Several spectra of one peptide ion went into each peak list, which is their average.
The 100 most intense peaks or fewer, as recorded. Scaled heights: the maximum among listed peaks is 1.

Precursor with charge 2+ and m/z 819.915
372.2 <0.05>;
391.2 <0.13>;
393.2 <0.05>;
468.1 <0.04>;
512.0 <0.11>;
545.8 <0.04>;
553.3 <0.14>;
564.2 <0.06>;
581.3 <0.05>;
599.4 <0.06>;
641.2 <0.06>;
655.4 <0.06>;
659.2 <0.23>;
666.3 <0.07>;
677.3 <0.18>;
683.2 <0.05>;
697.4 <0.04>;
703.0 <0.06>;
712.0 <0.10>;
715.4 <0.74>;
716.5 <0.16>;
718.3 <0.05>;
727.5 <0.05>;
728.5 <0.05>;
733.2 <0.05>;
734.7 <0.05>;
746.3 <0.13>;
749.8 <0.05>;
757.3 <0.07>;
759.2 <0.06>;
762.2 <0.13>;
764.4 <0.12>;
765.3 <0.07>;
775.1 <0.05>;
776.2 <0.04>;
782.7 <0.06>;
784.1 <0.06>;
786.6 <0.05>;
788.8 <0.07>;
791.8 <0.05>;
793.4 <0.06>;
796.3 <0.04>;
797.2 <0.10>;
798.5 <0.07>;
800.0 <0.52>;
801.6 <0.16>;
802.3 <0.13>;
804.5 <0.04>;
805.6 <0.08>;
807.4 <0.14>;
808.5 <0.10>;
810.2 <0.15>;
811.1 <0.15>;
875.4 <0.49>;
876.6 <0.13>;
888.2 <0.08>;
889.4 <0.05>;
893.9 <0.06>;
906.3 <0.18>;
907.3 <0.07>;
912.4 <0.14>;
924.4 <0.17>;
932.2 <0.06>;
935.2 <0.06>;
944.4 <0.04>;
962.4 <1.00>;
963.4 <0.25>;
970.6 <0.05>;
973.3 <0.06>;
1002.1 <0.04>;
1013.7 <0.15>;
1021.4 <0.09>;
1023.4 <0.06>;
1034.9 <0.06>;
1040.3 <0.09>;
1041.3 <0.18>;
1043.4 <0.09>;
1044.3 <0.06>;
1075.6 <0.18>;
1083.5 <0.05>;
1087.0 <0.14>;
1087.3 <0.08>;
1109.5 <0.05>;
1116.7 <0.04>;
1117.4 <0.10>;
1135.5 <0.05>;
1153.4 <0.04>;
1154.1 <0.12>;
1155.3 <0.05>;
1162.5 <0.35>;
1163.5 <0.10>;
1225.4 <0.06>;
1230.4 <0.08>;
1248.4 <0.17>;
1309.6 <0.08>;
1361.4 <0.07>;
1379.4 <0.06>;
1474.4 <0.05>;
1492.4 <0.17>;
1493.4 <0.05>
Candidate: TDLFSISC(cam)PGGIMLK
Conf.: 0.99
Competing matches: none in contention
Mods: carbamidomethylation on C8 | Theoretical neutral mass: 1637.8157 Da | Share of listed intensity explained: 48% | Bonds covered: 10 of 14 | Species: Rattus norvegicus | Order not shown by the fragments: T1-D2, M13-K15
Fragment matches:
| m/z | ion |
|---|---|
| 391.2 | y3 |
| 564.2 | b5 |
| 659.2 | b6-18 |
| 677.3 | b6 |
| 697.4 | y7-18 |
| 712.0 | y13^2 |
| 715.4 | y7 |
| 716.5 | y7 13C |
| 746.3 | b7-18 |
| 764.4 | b7 |
| 765.3 | b7 13C |
| 875.4 | y8 |
| 876.6 | y8 13C |
| 906.3 | b8-18 |
| 907.3 | b8-18 13C |
| 924.4 | b8 |
| 944.4 | y9-18 |
| 962.4 | y9 |
| 963.4 | y9 13C |
| 1021.4 | b9 |
| 1075.6 | y10 |
| 1117.4 | b11-18 |
| 1135.5 | b11 |
| 1162.5 | y11 |
| 1163.5 | y11 13C |
| 1248.4 | b12 |
| 1309.6 | y12 |

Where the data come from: The sample was sourced from Rattus norvegicus. Fragmentation: CID. Fragment m/z values are accurate only to about 0.5.